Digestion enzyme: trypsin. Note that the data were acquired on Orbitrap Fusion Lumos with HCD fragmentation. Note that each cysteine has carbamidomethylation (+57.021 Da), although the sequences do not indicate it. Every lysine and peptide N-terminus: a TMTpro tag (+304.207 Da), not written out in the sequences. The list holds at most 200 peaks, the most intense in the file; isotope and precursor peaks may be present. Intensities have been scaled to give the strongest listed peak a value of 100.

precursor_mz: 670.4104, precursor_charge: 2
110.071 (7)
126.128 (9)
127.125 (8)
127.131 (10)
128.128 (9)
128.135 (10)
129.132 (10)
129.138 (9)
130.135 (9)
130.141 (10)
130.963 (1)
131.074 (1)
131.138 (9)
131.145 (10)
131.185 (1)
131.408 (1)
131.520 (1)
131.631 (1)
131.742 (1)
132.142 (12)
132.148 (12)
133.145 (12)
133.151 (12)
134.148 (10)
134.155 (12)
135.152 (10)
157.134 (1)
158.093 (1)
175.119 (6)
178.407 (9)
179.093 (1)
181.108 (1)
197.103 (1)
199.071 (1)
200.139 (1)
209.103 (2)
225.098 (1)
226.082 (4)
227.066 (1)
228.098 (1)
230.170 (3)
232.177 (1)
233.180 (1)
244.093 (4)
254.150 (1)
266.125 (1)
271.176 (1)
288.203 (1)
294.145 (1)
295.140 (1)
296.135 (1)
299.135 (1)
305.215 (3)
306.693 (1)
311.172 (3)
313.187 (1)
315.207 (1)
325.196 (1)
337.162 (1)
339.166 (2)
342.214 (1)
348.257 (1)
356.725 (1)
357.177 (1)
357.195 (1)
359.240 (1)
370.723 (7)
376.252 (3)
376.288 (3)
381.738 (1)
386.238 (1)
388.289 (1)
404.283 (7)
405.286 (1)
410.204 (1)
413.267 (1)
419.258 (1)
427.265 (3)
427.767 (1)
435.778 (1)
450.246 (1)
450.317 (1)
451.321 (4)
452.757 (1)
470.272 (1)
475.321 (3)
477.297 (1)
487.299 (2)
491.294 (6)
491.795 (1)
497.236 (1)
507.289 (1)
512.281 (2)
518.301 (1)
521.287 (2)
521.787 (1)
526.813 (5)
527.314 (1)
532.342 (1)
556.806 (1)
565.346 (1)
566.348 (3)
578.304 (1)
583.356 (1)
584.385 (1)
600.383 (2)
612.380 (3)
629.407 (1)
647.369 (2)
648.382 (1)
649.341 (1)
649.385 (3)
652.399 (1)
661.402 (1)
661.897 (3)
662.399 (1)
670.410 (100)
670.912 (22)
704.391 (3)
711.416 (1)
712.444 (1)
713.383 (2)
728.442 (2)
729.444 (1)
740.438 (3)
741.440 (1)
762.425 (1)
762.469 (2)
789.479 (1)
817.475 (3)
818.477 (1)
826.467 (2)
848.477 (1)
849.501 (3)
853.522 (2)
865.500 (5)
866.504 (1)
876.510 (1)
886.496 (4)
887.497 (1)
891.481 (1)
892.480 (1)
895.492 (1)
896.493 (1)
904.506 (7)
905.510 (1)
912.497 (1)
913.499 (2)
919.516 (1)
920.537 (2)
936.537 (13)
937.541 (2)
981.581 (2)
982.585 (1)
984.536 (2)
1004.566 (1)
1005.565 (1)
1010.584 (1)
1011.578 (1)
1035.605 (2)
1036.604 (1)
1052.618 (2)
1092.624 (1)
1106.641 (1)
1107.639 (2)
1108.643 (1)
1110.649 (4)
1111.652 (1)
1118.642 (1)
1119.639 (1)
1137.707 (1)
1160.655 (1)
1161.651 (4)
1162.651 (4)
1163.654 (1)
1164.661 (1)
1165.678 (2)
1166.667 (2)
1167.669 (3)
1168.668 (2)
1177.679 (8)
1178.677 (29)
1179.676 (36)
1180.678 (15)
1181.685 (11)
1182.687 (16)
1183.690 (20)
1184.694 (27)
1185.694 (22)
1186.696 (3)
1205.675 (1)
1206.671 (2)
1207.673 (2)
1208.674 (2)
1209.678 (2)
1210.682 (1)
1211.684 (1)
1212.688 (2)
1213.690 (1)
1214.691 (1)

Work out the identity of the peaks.
110.071 [imm. H]; 126.128 [tag reporter]; 127.125 [tag reporter]; 127.131 [tag reporter]; 128.128 [tag reporter]; 128.135 [tag reporter]; 129.132 [tag reporter]; 129.138 [tag reporter]; 130.135 [tag reporter]; 130.141 [tag reporter]; 131.138 [tag reporter]; 131.145 [tag reporter]; 132.142 [tag reporter]; 132.148 [tag reporter]; 133.145 [tag reporter]; 133.151 [tag reporter]; 134.148 [tag reporter]; 134.155 [tag reporter]; 135.152 [tag reporter]; 158.093 [y1-NH3]; 175.119 [y1]; 271.176 [y2-NH3]; 288.203 [y2]; 305.215 [whole tag]; 313.187 [internal-LQA]; 337.162 [internal-AHQ]; 342.214 [y3-NH3]; 359.240 [y3]; 370.723 [b4++]; 376.288 [a1]; 404.283 [b1]; 405.286 [b1 M+1]; 427.265 [b5++]; 427.767 [b5++ M+1]; 450.246 [internal-AHQL]; 470.272 [y4-NH3]; 475.321 [b2]; 487.299 [y4]; 491.294 [b6++]; 491.795 [b6++ M+1]; 518.301 [b7-NH3++]; 526.813 [b7++]; 527.314 [b7++ M+1]; 583.356 [b8++]; 584.385 [a3]; 600.383 [y5]; 612.380 [b3]; 661.402 [p-H2O++]; 661.897 [p-NH3++]; 662.399 [p-NH3++ M+1]; 670.410 [p++]; 670.912 [p++ M+1]; 711.416 [y6-NH3]; 712.444 [a4]; 728.442 [y6]; 729.444 [y6 M+1]; 740.438 [b4]; 741.440 [b4 M+1]; 848.477 [y7-NH3]; 853.522 [b5]; 865.500 [y7]; 866.504 [y7 M+1]; 919.516 [y8-NH3]; 936.537 [y8]; 937.541 [y8 M+1]; 981.581 [b6]; 982.585 [b6 M+1]; 1052.618 [b7]

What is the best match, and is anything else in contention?
VAHQLQALR
Match confidence: very high
Other contenders: -

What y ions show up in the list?
y1, y2, y3, y4, y5, y6, y7 and y8.